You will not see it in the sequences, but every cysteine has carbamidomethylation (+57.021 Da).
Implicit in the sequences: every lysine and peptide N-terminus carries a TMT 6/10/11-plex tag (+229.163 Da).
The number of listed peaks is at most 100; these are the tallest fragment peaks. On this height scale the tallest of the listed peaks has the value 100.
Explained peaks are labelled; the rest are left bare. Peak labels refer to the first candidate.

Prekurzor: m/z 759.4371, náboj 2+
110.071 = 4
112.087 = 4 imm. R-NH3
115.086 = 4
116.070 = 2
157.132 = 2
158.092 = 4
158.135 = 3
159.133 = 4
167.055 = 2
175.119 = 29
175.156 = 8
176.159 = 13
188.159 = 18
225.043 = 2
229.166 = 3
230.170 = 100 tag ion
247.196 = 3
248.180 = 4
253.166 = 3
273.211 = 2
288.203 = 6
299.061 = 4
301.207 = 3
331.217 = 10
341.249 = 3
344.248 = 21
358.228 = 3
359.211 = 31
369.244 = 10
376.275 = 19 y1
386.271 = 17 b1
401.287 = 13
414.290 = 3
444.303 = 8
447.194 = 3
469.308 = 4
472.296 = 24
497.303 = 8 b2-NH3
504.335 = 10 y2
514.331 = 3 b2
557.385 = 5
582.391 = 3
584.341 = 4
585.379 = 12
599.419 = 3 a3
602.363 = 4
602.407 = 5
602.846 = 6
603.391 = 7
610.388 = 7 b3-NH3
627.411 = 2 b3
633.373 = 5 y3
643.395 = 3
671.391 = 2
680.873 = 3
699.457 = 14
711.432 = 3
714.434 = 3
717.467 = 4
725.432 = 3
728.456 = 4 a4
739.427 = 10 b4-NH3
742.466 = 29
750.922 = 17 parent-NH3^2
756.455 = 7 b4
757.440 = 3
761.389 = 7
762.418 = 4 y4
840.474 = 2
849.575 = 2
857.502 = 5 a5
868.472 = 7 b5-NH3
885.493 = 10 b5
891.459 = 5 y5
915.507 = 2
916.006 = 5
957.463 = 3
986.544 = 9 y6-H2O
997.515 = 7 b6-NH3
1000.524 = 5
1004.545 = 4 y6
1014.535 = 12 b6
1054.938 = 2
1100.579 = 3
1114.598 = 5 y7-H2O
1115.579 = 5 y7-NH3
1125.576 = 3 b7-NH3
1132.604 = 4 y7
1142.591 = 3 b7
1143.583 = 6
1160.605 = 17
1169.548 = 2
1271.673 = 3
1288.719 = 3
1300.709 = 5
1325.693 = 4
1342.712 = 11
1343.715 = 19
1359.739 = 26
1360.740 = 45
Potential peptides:
1) RQLEEEQK	99%
Calculated mass: 1516.8615 Da; Bond coverage: 7 of 7; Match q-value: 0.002; Precursor neutral mass: 1516.860 Da

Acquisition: Sampled organism(s): Homo sapiens. Conditions of this sample: strain: KKU-213; material: biliary tract cancer cells; extract: whole proteome. For digestion, trypsin was used. For these measurements the instrument was Q Exactive.